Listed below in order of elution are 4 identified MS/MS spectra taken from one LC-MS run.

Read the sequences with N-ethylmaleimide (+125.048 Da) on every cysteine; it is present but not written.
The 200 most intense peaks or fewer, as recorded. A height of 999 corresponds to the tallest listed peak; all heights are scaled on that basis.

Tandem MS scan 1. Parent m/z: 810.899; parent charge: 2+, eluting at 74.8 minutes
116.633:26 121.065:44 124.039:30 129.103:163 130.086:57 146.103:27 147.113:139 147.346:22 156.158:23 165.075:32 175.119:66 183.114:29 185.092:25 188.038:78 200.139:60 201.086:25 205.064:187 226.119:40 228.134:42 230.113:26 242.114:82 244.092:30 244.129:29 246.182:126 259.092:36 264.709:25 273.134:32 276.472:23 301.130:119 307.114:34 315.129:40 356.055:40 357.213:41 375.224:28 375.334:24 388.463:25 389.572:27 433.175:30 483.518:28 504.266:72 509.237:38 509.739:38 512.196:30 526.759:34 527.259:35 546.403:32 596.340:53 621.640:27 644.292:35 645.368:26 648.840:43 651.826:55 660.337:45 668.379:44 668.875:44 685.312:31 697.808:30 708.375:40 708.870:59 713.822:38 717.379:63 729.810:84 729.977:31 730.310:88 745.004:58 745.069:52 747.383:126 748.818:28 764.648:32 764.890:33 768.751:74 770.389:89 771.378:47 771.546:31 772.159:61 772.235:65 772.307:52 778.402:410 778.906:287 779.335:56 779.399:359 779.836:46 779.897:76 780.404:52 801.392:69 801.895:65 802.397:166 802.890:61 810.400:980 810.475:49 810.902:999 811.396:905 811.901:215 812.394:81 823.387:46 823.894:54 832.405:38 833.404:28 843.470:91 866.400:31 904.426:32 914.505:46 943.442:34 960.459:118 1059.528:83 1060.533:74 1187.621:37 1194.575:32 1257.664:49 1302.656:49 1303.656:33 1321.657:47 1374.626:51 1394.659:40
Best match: GM(+15.99)IDKVQDNVEEVK with an M+1 precursor
Confidence in the match: near certain
Marked peaks:
810.902 → precursor^2+ isotope
810.400 → precursor^2+
778.402 → precursor-CH4SO^2+
778.906 → precursor-CH4SO^2+ isotope
205.064 → b2
129.103 → y1-H2O
147.113 → y1
246.182 → y2
960.459 → y8
770.389 → b7-H2O
1059.528 → y9
1060.533 → y9 isotope
504.266 → y4
801.392 → precursor-H2O^2+
801.895 → precursor-H2O^2+ isotope
717.379 → y6
708.870 → y12^2+ isotope
130.086 → y1-NH3
651.826 → y11^2+
596.340 → b6-CH4SO
1374.626 → b12
1302.656 → y11
771.378 → b7-NH3
660.337 → b6
357.213 → y3-H2O
708.375 → y12^2+
832.405 → y7
509.739 → b9^2+ isotope
509.237 → b9^2+
1187.621 → y10
943.442 → y8-NH3
1303.656 → y11 isotope
433.175 → b4
833.404 → y7 isotope
375.224 → y3

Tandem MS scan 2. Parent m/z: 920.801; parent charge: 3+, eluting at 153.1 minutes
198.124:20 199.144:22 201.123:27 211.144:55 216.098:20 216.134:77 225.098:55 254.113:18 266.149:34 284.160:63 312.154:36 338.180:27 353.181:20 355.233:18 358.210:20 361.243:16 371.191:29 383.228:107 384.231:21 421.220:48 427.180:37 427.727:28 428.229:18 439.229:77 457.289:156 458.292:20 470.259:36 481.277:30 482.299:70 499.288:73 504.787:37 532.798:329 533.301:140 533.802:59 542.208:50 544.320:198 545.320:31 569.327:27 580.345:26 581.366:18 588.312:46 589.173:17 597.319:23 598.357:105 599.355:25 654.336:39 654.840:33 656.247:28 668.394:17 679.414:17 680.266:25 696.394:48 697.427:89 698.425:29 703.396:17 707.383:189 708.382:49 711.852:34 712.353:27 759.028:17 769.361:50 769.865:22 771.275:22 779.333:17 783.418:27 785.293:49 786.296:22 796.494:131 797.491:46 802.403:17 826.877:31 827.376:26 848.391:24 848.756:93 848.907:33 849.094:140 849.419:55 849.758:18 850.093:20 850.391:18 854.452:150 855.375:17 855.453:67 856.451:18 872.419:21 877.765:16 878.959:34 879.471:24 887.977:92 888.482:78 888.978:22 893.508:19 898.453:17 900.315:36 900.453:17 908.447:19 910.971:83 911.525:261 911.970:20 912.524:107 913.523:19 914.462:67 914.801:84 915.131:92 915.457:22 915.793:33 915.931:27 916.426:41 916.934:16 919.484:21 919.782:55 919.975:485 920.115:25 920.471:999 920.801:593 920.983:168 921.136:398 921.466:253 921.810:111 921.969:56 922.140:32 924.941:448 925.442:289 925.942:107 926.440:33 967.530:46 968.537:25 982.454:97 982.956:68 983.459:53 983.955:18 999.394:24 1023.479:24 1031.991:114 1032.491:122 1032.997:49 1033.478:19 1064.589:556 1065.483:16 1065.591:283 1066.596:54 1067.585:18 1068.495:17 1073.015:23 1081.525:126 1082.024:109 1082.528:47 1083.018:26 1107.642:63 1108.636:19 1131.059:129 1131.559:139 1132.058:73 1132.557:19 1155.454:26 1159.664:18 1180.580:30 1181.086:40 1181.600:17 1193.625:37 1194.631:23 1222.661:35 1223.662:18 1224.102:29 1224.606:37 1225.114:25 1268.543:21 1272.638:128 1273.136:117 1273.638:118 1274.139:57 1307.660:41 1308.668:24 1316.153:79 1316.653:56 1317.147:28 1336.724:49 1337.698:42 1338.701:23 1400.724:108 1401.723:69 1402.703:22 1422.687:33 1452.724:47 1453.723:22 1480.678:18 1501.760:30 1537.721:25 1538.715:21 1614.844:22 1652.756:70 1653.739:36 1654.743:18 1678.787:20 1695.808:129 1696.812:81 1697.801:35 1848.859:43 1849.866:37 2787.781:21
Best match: KSPSVVVVDPVDDDNEPLFYSPGKR with an M+1 precursor
Confidence in the match: near certain
Marked peaks:
920.471 → precursor^3+
920.801 → precursor^3+ isotope
1064.589 → y9
924.941 → y16^2+
921.136 → precursor^3+ 2nd isotope
532.798 → y9^2+
925.442 → y16^2+ isotope
1065.591 → y9 isotope
911.525 → b9
921.466 → precursor^3+ 3rd isotope
544.320 → y5
707.383 → y6
457.289 → y4
854.452 → y7
849.094 → y23^3+ isotope
533.301 → y9^2+ isotope
1131.559 → y20^2+ isotope
796.494 → b8
1131.059 → y20^2+
1695.808 → b16
1272.638 → y23^2+
1081.525 → y19^2+
1032.491 → y18^2+ isotope
1273.638 → y23^2+ 2nd isotope
1273.136 → y23^2+ isotope
1031.991 → y18^2+
1082.024 → y19^2+ isotope
925.942 → y16^2+ 2nd isotope
383.228 → internal PSVV
912.524 → b9 isotope
598.357 → b6
982.454 → y17^2+
848.756 → y23^3+
915.131 → precursor-H2O^3+ 2nd isotope
697.427 → b7
914.801 → precursor-H2O^3+ isotope
1696.812 → b16 isotope
1316.153 → y24^2+
216.134 → b2
499.288 → b5
1132.058 → y20^2+ 2nd isotope
482.299 → internal PSVVV
1652.756 → y14
982.956 → y17^2+ isotope
855.453 → y7 isotope
914.462 → precursor-H2O^3+
284.160 → internal PSV
1107.642 → b11
533.802 → y9^2+ 2nd isotope
1274.139 → y23^2+ 3rd isotope
1316.653 → y24^2+ isotope
211.144 → internal PL
1066.596 → y9 2nd isotope
983.459 → y17^2+ 2nd isotope
542.208 → internal PVDDD
769.361 → y13^2+
1032.997 → y18^2+ 2nd isotope
708.382 → y6 isotope
1452.724 → b14
1082.528 → y19^2+ 2nd isotope
797.491 → b8 isotope
588.312 → y10-H2O^2+
967.530 → y8
1848.859 → y16
1337.698 → b13
1307.660 → y11
916.426 → y16-NH3^2+
1181.086 → y21^2+ isotope
654.336 → y11^2+
1224.606 → y22^2+ isotope
1849.866 → y16 isotope
504.787 → b10^2+
427.180 → internal DPVD
1193.625 → y10
312.154 → internal VDP
1222.661 → b12
711.852 → y12^2+
266.149 → internal PSV-H2O
654.840 → y11^2+ isotope
1422.687 → y12
926.440 → y16^2+ 3rd isotope
545.320 → y5 isotope
826.877 → y14^2+
1180.580 → y21^2+
481.277 → b5-H2O
1224.102 → y22^2+
698.425 → b7 isotope
371.191 → internal SPSV
1317.147 → y24^2+ 2nd isotope
656.247 → internal PVDDDN
427.727 → y7^2+
915.931 → y16-H2O^2+
712.353 → y12^2+ isotope
827.376 → y14^2+ isotope
580.345 → b6-H2O
1225.114 → y22^2+ 2nd isotope
968.537 → y8 isotope
1537.721 → y13
1023.479 → y18-NH3^2+
1308.668 → y11 isotope
1073.015 → y19-NH3^2+
1338.701 → b13 isotope
1194.631 → y10 isotope
597.319 → y10^2+
1453.723 → b14 isotope
915.457 → precursor-H2O^3+ 3rd isotope
199.144 → internal VV
769.865 → y13^2+ isotope
1538.715 → y13 isotope
384.231 → internal PSVV isotope
198.124 → b2-H2O
458.292 → y4 isotope
1678.787 → b16-NH3
358.210 → internal PLF
1108.636 → b11 isotope
1132.557 → y20^2+ 3rd isotope
913.523 → b9 2nd isotope
893.508 → b9-H2O
856.451 → y7 2nd isotope
581.366 → internal PSVVVV
1223.662 → b12 isotope
983.955 → y17^2+ 3rd isotope
428.229 → y7^2+ isotope
679.414 → b7-H2O
916.934 → y16-NH3^2+ isotope
877.765 → y24^3+

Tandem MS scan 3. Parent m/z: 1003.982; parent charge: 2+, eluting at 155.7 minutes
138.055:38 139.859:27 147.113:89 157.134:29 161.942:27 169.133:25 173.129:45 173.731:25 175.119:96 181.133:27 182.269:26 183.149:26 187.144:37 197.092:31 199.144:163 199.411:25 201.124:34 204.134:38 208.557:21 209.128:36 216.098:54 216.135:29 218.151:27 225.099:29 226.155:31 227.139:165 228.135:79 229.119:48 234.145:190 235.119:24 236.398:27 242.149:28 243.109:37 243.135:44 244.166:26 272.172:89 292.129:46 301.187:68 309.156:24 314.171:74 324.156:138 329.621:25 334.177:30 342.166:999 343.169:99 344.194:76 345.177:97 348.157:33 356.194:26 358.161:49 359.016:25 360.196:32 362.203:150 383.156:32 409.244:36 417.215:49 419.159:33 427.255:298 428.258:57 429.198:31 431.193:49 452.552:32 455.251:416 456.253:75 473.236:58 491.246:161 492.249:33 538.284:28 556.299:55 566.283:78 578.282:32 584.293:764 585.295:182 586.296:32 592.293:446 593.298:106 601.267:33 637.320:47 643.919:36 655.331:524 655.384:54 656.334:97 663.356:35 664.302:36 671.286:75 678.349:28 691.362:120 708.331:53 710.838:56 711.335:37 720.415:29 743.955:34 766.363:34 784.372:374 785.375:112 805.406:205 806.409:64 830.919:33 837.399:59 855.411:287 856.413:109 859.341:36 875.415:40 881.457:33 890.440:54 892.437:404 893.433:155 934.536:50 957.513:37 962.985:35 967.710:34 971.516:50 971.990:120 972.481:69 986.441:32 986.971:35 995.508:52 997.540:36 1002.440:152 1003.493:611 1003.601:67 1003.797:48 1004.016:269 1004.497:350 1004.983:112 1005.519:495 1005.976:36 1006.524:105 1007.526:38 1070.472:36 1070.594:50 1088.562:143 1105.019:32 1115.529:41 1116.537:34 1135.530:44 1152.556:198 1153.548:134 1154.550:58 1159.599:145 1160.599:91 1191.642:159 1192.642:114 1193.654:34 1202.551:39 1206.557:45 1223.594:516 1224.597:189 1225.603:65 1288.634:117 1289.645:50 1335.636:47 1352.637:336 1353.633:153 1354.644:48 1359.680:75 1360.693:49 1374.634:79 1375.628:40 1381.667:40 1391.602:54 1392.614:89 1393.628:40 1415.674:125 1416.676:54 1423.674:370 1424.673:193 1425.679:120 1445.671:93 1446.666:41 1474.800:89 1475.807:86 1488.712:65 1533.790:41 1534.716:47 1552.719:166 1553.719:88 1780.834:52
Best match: (+26.02)-ISDLEAEAM(+15.99)LSNVTEQSK
Confidence in the match: very likely
Marked peaks:
342.166 → b3
584.293 → b5
655.331 → b6
1223.594 → y11
592.293 → y5
455.251 → b4
892.437 → y8
784.372 → b7
1423.674 → y13
1352.637 → y12
427.255 → a4
855.411 → b8
805.406 → y7
1152.556 → y10
1424.673 → y13 isotope
234.145 → y2
1224.597 → y11 isotope
585.295 → b5 isotope
1552.719 → y14
227.139 → b2
199.144 → a2
491.246 → y4
893.433 → y8 isotope
1353.633 → y12 isotope
362.203 → y3
1159.599 → y11-CH4SO
1088.562 → y10-CH4SO
324.156 → b3-H2O
1415.674 → b13
971.990 → precursor-CH4SO^2+
691.362 → y6
1425.679 → y13 2nd isotope
1288.634 → y12-CH4SO
785.375 → b7 isotope
856.413 → b8 isotope
593.298 → y5 isotope
343.169 → b3 isotope
656.334 → b6 isotope
345.177 → y3-NH3
1160.599 → y11-CH4SO isotope
147.113 → y1
1553.719 → y14 isotope
566.283 → b5-H2O
344.194 → y3-H2O
456.253 → b4 isotope
1359.680 → y13-CH4SO
314.171 → a3
1488.712 → y14-CH4SO
1225.603 → y11 2nd isotope
806.409 → y7 isotope
837.399 → b8-H2O
473.236 → y4-H2O
428.258 → a4 isotope
556.299 → a5
216.098 → internal QS
1416.676 → b13 isotope
1780.834 → y16
1289.645 → y12-CH4SO isotope
358.161 → internal DLE
1360.693 → y13-CH4SO isotope
229.119 → internal DL
1354.644 → y12 2nd isotope
1534.716 → y14-H2O
637.320 → b6-H2O
173.129 → internal LS-CO
1206.557 → y11-NH3
243.135 → internal LE
1135.530 → y10-NH3
1115.529 → b10
875.415 → y8-NH3
1202.551 → b11
209.128 → b2-H2O
766.363 → b7-H2O
1116.537 → b10 isotope
201.124 → internal LS
492.249 → y4 isotope
348.157 → internal M(+15.99)LS
419.159 → internal AEAM(+15.99)
586.296 → b5 2nd isotope
429.198 → internal DLEA
216.135 → y2-H2O

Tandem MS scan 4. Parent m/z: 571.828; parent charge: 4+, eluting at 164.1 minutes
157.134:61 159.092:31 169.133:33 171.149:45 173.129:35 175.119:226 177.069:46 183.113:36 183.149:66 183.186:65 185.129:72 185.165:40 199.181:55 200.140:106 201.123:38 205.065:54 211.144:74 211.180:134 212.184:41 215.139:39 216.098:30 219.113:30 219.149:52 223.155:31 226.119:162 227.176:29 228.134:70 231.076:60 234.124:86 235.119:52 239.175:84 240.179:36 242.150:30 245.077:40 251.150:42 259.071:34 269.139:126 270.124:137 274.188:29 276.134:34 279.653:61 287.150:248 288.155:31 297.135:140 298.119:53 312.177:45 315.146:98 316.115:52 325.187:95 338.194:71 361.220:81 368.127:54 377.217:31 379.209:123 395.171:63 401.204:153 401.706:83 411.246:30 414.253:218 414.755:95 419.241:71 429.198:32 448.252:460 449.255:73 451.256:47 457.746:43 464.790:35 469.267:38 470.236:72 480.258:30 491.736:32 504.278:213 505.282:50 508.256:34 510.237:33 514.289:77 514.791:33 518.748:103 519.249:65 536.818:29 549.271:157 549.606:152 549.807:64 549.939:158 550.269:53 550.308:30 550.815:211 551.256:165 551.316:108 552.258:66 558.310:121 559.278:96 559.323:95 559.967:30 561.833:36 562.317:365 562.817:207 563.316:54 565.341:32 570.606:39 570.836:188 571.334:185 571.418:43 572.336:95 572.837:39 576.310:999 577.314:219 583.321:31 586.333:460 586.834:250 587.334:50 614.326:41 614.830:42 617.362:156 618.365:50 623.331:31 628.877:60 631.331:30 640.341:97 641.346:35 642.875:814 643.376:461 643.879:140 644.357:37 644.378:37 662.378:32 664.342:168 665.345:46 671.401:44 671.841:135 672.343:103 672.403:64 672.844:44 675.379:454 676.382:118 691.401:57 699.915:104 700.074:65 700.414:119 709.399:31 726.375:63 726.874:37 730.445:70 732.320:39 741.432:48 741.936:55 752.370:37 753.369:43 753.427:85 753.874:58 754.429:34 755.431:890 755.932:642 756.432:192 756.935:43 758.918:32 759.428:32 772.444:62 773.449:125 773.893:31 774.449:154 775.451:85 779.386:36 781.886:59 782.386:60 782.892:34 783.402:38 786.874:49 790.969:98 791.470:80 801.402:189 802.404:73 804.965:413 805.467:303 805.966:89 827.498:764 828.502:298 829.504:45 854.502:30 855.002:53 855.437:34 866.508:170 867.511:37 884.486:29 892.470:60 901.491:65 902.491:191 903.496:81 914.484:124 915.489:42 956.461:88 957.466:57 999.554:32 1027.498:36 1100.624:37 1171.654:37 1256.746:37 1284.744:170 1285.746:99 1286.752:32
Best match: RSPELGLLPHALPQVVQSSVR with an M+1 precursor
Confidence in the match: near certain
Marked peaks:
576.310 → y5
755.431 → b14^2+
642.875 → b12^2+
755.932 → b14^2+ isotope
643.376 → b12^2+ isotope
448.252 → y4
586.333 → b11^2+
675.379 → y6
804.965 → b15^2+
805.467 → b15^2+ isotope
586.834 → b11^2+ isotope
175.119 → y1
577.314 → y5 isotope
550.815 → b10^2+
756.432 → b14^2+ 2nd isotope
866.508 → b8
1284.744 → b12
226.119 → internal PQ
774.449 → y7
643.879 → b12^2+ 2nd isotope
676.382 → y6 isotope
551.316 → b10^2+ isotope
200.140 → internal QV-CO
1285.746 → b12 isotope
640.341 → b6
559.278 → y5-NH3
325.187 → internal PQV
805.966 → b15^2+ 2nd isotope
753.427 → b7
775.451 → y7 isotope
361.220 → y3
211.144 → internal LP
449.255 → y4 isotope
470.236 → b4
185.129 → internal AL
419.241 → internal LPHA
338.194 → y6^2+
228.134 → internal QV
183.149 → internal LP-CO
157.134 → internal AL-CO
279.653 → y5-H2O^2+
691.401 → b13^2+
199.181 → internal LL-CO
855.002 → b16^2+ isotope
235.119 → internal PH
587.334 → b11^2+ 2nd isotope
756.935 → b14^2+ 3rd isotope
1100.624 → b10
867.511 → b8 isotope
1171.654 → b11
1256.746 → a12
644.378 → b12^2+ 3rd isotope
641.346 → b6 isotope
754.429 → b7 isotope
999.554 → y9
1286.752 → b12 2nd isotope
583.321 → b5
709.399 → y13^2+
377.217 → b7^2+
854.502 → b16^2+
216.098 → internal QS
227.176 → internal LL
274.188 → y2

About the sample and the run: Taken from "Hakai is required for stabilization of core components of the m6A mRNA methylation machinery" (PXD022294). Species sampled: Drosophila melanogaster. Recorded for this sample: strain: S2R+; material: cells; genotype: control knockdown (lacZ dsRNA). Protease used: trypsin. Acquisition details: instrument Q Exactive Plus, fragmentation HCD.